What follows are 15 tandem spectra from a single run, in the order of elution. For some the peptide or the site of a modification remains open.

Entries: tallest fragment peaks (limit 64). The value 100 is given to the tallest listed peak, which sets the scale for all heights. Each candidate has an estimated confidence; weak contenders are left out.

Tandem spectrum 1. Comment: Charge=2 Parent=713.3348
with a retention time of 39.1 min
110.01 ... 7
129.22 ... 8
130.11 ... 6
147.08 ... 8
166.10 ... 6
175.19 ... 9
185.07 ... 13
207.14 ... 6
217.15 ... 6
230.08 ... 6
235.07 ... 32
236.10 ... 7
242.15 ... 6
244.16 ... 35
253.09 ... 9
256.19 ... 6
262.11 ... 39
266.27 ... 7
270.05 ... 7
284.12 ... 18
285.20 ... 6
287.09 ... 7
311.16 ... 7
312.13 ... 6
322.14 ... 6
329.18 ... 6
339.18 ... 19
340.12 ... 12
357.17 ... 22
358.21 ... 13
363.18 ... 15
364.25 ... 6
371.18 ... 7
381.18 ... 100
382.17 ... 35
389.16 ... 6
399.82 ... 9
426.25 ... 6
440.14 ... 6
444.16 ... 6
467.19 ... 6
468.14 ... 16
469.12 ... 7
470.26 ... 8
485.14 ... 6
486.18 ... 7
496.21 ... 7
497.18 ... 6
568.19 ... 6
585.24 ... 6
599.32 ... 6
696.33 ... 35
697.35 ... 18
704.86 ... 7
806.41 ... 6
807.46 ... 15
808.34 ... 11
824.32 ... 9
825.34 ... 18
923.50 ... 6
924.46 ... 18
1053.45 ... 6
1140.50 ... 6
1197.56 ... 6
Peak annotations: 147.08 is y1 +K, 284.12 is y2 +H, 381.18 is y3 +P, 496.21 is y4 +D, 696.33 is y6 +SL, 824.32 is y7 +Q, 923.50 is y8 +V, 230.08 is b2 +NN[Deamidated], 287.09 is b3 +G, 363.18 is y3-H2O, 806.41 is y7-H2O, 807.46 is y7-NH3, 270.05 is b3-NH3, 357.17 is b4-NH3, 485.14 is b5-H2O, 486.18 is b5-NH3, 585.24 is b6-NH3, 110.01 is Imm-H, 382.17 is y3 13C, 697.35 is y6 13C
Top hit: NN[Deamidated]GSEVQSLDPHK (0.95)

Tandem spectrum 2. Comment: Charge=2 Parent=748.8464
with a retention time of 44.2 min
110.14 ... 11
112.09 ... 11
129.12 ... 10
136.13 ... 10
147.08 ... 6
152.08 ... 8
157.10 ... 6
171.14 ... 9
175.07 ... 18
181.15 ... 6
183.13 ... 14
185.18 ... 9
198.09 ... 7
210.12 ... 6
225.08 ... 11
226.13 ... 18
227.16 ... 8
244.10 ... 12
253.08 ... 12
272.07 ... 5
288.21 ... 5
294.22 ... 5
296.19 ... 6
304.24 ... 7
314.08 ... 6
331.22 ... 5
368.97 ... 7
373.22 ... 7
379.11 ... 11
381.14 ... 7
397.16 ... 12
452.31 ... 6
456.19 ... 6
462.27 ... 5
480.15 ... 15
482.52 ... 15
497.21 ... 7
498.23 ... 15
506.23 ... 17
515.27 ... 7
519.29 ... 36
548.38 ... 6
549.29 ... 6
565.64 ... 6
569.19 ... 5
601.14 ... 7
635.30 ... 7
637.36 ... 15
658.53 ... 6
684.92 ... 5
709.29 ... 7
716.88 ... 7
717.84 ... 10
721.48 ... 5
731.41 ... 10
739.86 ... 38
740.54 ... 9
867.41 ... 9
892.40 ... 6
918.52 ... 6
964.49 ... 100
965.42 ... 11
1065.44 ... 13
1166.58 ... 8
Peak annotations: 175.07 is y1 +R, 304.24 is y2 +E, 637.36 is y5 +GYI, 867.41 is y7 +TE, 964.49 is y8 +P, 1065.44 is y9 +T, 1166.58 is y10 +T, 684.92 is y12++ +N[Deamidated]S, 244.10 is b2 +QN[Deamidated], 331.22 is b3 +S, 731.41 is b7, 157.10 is y1-H2O, 226.13 is b2-H2O, 314.08 is b3-NH3, 515.27 is b5-H2O, 739.86 is p-H2O++, 136.13 is Imm-Y, 965.42 is y8 13C
Top hit: QN[Deamidated]STTPTEGYIER (0.85); or Q[Deamidated]NSTTPTEGYIER (0.15)
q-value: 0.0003

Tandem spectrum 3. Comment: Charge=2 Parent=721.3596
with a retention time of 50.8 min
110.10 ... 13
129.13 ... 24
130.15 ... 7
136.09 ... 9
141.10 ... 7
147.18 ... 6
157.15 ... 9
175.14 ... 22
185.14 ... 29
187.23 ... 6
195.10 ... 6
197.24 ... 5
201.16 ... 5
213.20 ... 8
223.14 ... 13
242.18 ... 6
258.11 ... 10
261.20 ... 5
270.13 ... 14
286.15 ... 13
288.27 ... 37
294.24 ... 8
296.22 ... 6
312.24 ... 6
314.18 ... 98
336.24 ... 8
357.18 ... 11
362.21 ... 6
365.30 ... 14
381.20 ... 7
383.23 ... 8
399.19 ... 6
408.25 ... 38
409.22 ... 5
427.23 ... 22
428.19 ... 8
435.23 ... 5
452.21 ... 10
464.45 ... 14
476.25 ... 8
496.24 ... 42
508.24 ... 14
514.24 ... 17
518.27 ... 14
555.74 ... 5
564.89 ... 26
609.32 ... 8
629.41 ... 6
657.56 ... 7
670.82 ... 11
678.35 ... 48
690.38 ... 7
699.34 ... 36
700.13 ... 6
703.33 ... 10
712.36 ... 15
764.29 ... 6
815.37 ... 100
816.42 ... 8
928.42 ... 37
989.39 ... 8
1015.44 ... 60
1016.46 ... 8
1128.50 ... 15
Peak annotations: 175.14 is y1 +R, 288.27 is y2 +L, 518.27 is y4 +TE, 678.35 is y5 +C[Carbamidomethyl], 815.37 is y6 +H, 408.25 is y6++, 928.42 is y7 +I, 1015.44 is y8 +S, 508.24 is y8++, 1128.50 is y9 +L, 564.89 is y9++, 629.41 is y10++ +E, 185.14 is b2 +[Delta:H(2)C(2)]-TG, 314.18 is b3 +E, 427.23 is b4 +L, 514.24 is b5 +S, 764.29 is b7 +IH, 270.13 is y2-H2O, 555.74 is y9-H2O++, 296.22 is b3-H2O, 496.24 is b5-H2O, 609.32 is b6-H2O, 286.15 is a3, 157.15 is y1-H2O or a2, 712.36 is p-H2O++, 110.10 is Imm-H, 428.19 is b4 13C, 816.42 is y6 13C, 1016.46 is y8 13C
Top hit: [Delta:H(2)C(2)]-TGELSIHC[Carbamidomethyl]TELR (0.85)
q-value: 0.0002

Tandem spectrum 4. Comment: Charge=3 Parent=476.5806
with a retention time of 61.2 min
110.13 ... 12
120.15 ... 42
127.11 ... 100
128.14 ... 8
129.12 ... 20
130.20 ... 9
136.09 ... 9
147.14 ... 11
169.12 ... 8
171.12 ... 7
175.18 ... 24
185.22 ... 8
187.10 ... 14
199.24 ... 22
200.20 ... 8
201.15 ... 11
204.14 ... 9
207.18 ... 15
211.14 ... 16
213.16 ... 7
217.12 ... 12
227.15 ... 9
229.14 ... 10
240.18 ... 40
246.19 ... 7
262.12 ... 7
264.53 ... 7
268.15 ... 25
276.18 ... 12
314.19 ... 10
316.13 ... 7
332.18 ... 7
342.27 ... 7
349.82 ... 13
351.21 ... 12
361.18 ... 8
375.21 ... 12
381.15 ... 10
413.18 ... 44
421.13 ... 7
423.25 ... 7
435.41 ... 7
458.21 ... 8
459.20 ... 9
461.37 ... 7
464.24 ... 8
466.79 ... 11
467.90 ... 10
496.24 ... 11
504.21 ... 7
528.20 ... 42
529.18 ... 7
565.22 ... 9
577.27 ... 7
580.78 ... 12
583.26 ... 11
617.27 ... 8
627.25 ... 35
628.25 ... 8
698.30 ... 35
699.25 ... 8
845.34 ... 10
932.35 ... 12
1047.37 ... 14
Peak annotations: 175.18 is y1 +R, 276.18 is y2 +T, 413.18 is y3 +H, 207.18 is y3++, 528.20 is y4 +D, 264.53 is y4++, 627.25 is y5 +V, 314.19 is y5++, 698.30 is y6 +A, 349.82 is y6++, 845.34 is y7 +F, 423.25 is y7++, 932.35 is y8 +S, 466.79 is y8++, 1047.37 is y9 +D, 580.78 is y10++ +L, 268.15 is b2 +[Carbamidomethyl]-PL, 381.15 is b3 +L, 496.24 is b4 +D, 583.26 is b5 +S, 577.27 is b10++, 565.22 is b5-H2O, 127.11 is a1, 240.18 is a2, 110.13 is Imm-H, 120.15 is Imm-F, 529.18 is y4 13C, 699.25 is y6 13C
Top hit: [Carbamidomethyl]-PLLDSFAVDHTR (0.70)

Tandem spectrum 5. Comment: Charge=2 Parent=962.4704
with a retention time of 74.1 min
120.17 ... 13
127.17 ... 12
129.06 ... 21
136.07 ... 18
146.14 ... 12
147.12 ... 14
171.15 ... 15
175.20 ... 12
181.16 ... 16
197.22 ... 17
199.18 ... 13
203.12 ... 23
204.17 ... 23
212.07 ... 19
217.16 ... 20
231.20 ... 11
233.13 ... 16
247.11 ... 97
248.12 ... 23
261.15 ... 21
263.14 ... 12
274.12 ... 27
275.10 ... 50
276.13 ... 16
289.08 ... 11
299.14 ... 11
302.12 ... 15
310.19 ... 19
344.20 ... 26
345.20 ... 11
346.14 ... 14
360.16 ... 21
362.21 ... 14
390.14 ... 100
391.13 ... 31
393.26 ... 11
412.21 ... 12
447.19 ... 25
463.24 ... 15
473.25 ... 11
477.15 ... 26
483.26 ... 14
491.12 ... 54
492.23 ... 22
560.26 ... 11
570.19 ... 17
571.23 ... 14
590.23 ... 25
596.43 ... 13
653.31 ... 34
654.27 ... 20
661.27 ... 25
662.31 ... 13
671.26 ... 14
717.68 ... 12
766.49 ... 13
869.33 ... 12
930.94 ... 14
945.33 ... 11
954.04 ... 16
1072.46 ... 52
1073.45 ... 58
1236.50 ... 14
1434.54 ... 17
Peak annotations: 147.12 is y1 +K, 477.15 is y5, 590.23 is y6 +L, 661.27 is y7 +A, 1072.46 is y11, 275.10 is b2 +[Delta:H(2)C(2)]-TF, 491.12 is b4 +DT, 129.06 is y1-H2O, 302.12 is y3-NH3, 570.19 is b5-H2O, 671.26 is b6-H2O, 247.11 is a2, 362.21 is a3, 463.24 is a4, 560.26 is a5, 390.14 is y4 or b3, 136.07 is Imm-Y, 492.23 is b4 13C, 662.31 is y7 13C
Top hit: [Delta:H(2)C(2)]-TFDTPTYPNSLALSADGK (0.85)
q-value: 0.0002

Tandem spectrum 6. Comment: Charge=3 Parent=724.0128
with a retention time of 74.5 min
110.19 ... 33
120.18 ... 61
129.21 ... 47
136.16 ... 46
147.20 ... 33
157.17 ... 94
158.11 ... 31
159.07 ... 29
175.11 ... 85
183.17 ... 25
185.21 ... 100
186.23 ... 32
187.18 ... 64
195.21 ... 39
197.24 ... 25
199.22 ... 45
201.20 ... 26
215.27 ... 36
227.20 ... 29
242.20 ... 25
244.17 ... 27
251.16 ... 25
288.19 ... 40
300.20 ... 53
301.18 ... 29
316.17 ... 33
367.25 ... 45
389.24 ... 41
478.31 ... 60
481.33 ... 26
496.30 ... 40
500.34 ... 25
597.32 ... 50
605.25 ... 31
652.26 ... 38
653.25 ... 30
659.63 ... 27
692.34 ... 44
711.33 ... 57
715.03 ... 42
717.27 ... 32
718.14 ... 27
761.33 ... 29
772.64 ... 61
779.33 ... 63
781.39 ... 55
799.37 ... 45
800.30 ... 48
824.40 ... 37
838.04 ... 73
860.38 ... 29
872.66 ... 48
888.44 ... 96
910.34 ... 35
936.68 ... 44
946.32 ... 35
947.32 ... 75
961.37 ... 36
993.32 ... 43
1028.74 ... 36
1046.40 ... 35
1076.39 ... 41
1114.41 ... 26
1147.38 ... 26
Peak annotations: 175.11 is y1 +R, 389.24 is y3 +VD, 605.25 is y5 +TD, 692.34 is y6 +S, 779.33 is y7 +S, 910.34 is y8 +M, 1114.41 is y10 +GF, 799.37 is y14++, 993.32 is y17++ +LQF, 185.21 is b2 +LA, 761.33 is y7-H2O, 157.17 is a2 or y1-H2O, 120.18 is Imm-F
Top hit: LALQFRPDN[Deamidated]GFMSSTDVDR (0.85)
Organism: Salmonella phage

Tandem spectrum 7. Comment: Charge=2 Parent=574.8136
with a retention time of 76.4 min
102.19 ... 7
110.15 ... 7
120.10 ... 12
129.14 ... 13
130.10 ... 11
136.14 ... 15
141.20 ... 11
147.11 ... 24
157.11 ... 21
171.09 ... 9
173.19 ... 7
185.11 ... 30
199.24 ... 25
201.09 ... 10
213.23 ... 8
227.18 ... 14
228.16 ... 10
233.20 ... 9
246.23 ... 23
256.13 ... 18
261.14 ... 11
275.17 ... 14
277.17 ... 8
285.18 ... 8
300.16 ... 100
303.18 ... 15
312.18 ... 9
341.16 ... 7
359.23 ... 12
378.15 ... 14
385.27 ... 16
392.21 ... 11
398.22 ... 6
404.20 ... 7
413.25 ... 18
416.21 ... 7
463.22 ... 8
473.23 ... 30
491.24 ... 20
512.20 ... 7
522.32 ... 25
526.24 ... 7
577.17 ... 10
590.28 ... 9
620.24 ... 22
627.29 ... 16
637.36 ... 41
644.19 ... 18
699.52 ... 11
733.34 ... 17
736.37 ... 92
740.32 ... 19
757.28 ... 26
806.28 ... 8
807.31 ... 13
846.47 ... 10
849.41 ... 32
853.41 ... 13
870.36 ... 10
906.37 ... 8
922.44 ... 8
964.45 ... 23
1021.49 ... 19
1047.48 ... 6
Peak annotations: 147.11 is y1 +K, 246.23 is y2 +V, 359.23 is y3 +L, 522.32 is y4 +Y, 637.36 is y5 +D, 736.37 is y6 +V, 849.41 is y7 +I, 964.45 is y8 +D, 1021.49 is y9 +G, 185.11 is b2 +[Delta:H(2)C(2)]-TG, 300.16 is b3 +D, 413.25 is b4 +I, 512.20 is b5 +V, 627.29 is b6 +D, 129.14 is y1-H2O, 341.16 is y3-H2O, 416.21 is y7-H2O++, 157.11 is a2, 385.27 is a4, 136.14 is Imm-Y
Top hit: [Delta:H(2)C(2)]-TGDIVDYLVK (0.85)
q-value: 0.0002

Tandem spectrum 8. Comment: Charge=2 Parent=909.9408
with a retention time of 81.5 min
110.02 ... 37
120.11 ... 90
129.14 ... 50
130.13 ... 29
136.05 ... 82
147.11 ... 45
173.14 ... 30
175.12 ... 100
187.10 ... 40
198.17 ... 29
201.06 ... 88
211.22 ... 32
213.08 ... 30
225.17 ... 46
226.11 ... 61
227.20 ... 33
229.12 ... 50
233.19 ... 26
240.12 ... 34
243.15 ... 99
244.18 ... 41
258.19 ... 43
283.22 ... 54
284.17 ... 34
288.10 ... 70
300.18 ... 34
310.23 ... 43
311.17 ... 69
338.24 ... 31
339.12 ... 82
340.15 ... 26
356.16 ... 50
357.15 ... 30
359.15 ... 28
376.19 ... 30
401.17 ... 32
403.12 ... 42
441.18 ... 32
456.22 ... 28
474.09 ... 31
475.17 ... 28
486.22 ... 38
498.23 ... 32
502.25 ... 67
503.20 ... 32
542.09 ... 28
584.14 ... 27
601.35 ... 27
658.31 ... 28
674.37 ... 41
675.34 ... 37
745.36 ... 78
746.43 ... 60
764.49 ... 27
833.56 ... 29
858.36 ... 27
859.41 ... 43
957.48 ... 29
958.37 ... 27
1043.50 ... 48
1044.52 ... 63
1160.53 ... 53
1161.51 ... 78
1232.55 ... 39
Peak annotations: 147.11 is y1 +K, 310.23 is y2 +Y, 764.49 is y6, 658.31 is y11++, 243.15 is b2 +QN, 356.16 is b3 +L, 129.14 is y1-H2O, 225.17 is b2-H2O, 226.11 is b2-NH3, 338.24 is b3-H2O, 486.22 is b4-NH3, 601.35 is b5-NH3, 120.11 is Imm-F, 136.05 is Imm-Y
Top hit: QNLFDASYDINNLYK with an M+1 precursor (0.90)
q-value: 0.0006; Organism: Salmonella phage

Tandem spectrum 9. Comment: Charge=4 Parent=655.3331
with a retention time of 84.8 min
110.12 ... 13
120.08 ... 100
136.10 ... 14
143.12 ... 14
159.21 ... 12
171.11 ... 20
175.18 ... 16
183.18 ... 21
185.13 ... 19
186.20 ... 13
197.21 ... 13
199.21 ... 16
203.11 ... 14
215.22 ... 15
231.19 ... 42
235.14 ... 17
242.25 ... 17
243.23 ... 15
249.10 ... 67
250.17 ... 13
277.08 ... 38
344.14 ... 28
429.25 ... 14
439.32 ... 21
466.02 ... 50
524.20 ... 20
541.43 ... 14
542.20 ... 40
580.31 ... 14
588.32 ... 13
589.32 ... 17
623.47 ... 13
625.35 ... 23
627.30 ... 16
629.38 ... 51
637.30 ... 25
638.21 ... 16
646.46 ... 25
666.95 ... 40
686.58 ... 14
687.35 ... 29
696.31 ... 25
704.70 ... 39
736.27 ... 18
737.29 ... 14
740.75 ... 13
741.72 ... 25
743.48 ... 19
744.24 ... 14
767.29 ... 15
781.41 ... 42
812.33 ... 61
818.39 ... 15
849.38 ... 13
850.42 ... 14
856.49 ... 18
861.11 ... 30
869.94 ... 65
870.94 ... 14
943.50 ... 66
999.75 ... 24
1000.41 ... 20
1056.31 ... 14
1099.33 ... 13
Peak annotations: 175.18 is y1 +R, 818.39 is y6, 687.35 is y11++, 812.33 is y13++ +HI, 542.20 is y13+++, 869.94 is y14++ +D, 943.50 is y15++ +F, 629.38 is y15+++, 1000.41 is y16++ +I, 704.70 is y17+++ +I, 781.41 is y19+++ +TE, 277.08 is b2 +FE, 623.47 is b10++, 249.10 is a2, 110.12 is Imm-H, 120.08 is Imm-F
Top hit: FETEIIFDHINNVDLQN[Deamidated]RPFR (0.40); or FETEIIFDHIN[Deamidated]NVDLQNRPFR (0.30); or FETEIIFDHINNVDLQ[Deamidated]NRPFR (0.20)

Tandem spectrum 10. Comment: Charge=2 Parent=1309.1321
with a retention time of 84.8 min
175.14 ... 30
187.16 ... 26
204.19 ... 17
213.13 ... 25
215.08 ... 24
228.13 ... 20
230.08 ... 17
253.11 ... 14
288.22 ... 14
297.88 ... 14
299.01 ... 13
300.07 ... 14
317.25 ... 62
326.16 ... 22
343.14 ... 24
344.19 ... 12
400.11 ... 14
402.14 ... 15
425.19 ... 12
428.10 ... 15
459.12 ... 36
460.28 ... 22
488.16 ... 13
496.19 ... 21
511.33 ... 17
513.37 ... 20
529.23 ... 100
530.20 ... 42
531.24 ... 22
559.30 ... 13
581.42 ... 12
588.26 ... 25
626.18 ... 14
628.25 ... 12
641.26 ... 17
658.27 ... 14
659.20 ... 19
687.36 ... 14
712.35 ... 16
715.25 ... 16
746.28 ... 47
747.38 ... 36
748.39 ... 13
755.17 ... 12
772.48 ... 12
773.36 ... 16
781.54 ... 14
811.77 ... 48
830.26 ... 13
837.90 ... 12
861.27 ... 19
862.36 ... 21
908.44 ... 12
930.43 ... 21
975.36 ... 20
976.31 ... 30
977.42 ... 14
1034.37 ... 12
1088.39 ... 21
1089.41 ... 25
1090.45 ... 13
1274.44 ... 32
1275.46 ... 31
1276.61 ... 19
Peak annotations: 175.14 is y1 +R, 288.22 is y2 +L, 402.14 is y3 +N, 459.12 is y4 +G, 588.26 is y5 +E, 659.20 is y6 +A, 746.28 is y7 +S, 861.27 is y8 +D, 975.36 is y9 +N, 1088.39 is y10 +L, 1274.44 is y11 +W, 215.08 is b2 +TI, 628.25 is b6, 641.26 is y6-H2O, 187.16 is a2, 1275.46 is y11 13C
Top hit: TINDSPMNLGQGIWLNDSAEGNLR with an M+2 precursor (0.98)
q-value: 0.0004

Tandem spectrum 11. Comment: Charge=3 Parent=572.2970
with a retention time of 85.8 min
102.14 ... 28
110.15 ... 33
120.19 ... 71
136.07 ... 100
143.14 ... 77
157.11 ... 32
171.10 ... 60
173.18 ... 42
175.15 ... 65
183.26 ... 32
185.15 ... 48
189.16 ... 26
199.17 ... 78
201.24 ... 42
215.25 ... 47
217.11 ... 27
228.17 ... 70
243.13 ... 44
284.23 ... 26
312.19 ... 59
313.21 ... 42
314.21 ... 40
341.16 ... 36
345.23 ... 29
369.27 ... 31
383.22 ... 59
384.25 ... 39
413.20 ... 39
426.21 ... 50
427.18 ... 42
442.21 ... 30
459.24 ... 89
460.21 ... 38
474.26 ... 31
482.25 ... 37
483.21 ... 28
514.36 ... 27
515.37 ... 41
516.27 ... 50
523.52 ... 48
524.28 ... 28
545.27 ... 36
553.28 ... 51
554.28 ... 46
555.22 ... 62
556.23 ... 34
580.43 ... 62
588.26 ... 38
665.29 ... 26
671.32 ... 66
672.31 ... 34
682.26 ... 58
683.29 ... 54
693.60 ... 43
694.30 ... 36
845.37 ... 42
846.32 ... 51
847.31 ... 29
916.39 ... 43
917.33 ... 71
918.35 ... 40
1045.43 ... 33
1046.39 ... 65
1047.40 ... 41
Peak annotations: 175.15 is y1 +R, 312.19 is y2 +H, 383.22 is y3 +A, 482.25 is y4 +V, 553.28 is y5 +A, 682.26 is y6 +E, 845.37 is y7 +Y, 916.39 is y8 +A, 1045.43 is y9 +E, 523.52 is y9++, 693.60 is y13++, 217.11 is b2 +Q[Deamidated]S, 514.36 is y9-H2O++, 102.14 is a1, 189.16 is a2, 665.29 is y6-NH3 or y12++, 110.15 is Imm-H, 136.07 is Imm-Y
Top hit: Q[Deamidated]SLGGLIEAYEAVAHR (0.85)

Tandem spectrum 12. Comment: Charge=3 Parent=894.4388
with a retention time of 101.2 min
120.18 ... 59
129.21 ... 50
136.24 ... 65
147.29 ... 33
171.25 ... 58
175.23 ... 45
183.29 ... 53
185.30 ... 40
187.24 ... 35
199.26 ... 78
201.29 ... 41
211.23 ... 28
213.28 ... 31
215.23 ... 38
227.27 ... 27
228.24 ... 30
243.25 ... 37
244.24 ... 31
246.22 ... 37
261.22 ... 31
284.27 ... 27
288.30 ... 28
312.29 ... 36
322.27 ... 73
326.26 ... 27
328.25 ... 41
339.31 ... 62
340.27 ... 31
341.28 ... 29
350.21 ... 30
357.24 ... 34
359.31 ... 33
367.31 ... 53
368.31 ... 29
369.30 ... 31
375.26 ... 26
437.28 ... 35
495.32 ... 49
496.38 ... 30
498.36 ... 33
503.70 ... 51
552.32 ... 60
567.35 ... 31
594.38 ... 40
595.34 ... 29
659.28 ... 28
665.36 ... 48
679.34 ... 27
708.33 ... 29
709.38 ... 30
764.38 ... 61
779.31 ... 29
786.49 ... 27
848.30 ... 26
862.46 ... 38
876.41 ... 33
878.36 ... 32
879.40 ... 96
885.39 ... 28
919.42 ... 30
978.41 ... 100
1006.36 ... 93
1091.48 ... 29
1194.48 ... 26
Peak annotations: 175.23 is y1 +R, 322.27 is y2 +F, 437.28 is y3 +D, 552.32 is y4 +D, 665.36 is y5 +L, 764.38 is y6 +V, 879.40 is y7 +D, 978.41 is y8 +V, 1091.48 is y9 +I, 199.26 is b2 +[Delta:H(2)C(2)]-TA, 328.25 is b3 +E, 779.31 is b8, 878.36 is b9 +V, 1006.36 is b10 +Q, 659.28 is b13++ +PIT, 171.25 is a2, 120.18 is Imm-F
Top hit: [Delta:H(2)C(2)]-TAEGGAEHVQPITGESIVDVLDDFR (0.75)

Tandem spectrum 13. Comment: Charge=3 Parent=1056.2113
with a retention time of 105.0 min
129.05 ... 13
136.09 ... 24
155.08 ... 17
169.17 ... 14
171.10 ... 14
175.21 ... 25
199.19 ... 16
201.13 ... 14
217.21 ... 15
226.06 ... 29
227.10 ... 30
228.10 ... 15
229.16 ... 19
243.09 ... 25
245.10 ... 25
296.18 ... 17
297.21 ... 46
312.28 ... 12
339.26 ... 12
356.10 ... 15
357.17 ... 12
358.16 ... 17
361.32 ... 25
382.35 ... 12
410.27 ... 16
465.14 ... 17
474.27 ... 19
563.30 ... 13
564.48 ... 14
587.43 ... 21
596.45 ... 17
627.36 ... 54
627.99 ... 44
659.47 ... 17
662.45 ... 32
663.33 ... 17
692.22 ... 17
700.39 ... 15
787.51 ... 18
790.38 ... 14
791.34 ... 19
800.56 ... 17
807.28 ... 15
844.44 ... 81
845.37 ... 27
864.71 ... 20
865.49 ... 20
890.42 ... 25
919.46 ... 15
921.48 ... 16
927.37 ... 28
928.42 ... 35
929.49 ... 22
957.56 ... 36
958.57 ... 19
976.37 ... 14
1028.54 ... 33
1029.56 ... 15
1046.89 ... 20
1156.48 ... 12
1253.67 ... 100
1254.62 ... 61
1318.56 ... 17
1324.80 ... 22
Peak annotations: no ion series assigned
Top hit: no confident match

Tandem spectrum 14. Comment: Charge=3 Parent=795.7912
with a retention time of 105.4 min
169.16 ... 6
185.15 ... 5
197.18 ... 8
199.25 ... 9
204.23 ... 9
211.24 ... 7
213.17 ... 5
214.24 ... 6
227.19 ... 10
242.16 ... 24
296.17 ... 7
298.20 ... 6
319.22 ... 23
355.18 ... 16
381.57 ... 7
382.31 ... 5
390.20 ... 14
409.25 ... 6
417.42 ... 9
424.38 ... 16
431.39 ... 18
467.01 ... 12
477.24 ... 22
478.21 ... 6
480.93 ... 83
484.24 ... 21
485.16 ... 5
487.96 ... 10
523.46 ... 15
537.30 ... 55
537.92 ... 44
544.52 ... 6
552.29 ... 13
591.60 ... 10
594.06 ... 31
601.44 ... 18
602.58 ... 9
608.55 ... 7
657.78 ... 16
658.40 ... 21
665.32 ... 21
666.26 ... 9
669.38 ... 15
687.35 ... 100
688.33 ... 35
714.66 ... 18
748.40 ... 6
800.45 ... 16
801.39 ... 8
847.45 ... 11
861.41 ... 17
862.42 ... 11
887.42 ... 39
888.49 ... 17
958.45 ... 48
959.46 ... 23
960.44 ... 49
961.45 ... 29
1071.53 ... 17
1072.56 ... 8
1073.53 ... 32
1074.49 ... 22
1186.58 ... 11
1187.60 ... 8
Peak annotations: 204.23 is y2 +GK, 319.22 is y3 +N[Deamidated], 390.20 is y4 +A, 477.24 is y5 +S, 687.35 is y7 +PL, 800.45 is y8 +L, 887.42 is y9 +S, 958.45 is y10 +A, 1071.53 is y11 +L, 211.24 is b2 +LP, 665.32 is b6, 381.57 is b7++ +P, 861.41 is b8 +V, 431.39 is b8++, 960.44 is b9 +V, 480.93 is b9++, 1073.53 is b10 +L, 537.30 is b10++, 1186.58 is b11 +L, 594.06 is b11++, 657.78 is b12++ +Q, 714.66 is b13++ +L, 669.38 is y7-H2O, 478.21 is y5 13C, 666.26 is b6 13C, 688.33 is y7 13C, 801.39 is y8 13C, 862.42 is b8 13C, 888.49 is y9 13C, 959.46 is y10 13C, 961.45 is b9 13C, 1072.56 is y11 13C, 1074.49 is b10 13C, 1187.60 is b11 13C
Top hit: LPAHM[Oxidation]VPVVLLQLASLPLSAN[Deamidated]GK (0.98)
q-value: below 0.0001

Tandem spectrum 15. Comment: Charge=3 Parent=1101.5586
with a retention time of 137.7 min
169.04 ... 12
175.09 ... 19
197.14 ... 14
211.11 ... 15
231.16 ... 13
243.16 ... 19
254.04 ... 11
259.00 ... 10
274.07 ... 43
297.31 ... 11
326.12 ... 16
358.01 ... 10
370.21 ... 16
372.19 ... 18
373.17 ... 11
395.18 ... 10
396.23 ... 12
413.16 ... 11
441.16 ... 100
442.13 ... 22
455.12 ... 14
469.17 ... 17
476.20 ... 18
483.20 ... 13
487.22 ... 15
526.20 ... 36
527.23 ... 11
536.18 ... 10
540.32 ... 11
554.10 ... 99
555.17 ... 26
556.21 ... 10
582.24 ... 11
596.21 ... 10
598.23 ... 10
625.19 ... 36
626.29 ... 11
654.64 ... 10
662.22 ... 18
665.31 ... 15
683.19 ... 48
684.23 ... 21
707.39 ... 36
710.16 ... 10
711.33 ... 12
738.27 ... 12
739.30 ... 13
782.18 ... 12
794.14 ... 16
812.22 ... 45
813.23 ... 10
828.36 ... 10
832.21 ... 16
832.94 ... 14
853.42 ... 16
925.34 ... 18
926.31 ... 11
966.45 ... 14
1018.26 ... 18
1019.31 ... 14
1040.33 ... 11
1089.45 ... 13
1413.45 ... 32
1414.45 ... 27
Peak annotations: no ion series assigned
Top hit: not identified

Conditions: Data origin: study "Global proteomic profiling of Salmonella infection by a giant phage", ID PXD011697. The biological source of the sample is Salmonella phage SPN3US. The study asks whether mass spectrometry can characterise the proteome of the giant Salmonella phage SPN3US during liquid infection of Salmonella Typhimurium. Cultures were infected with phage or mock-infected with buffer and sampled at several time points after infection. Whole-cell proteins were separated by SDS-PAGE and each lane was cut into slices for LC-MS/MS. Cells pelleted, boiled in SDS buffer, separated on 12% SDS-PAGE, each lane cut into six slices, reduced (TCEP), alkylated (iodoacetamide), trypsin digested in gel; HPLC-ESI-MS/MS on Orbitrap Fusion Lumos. Sample details: material: cells; medium: M9CA medium with glucose. Enzyme used for proteolysis: trypsin. Instrument: Orbitrap Fusion Lumos. Expect fragment mass errors of up to 0.5 m/z.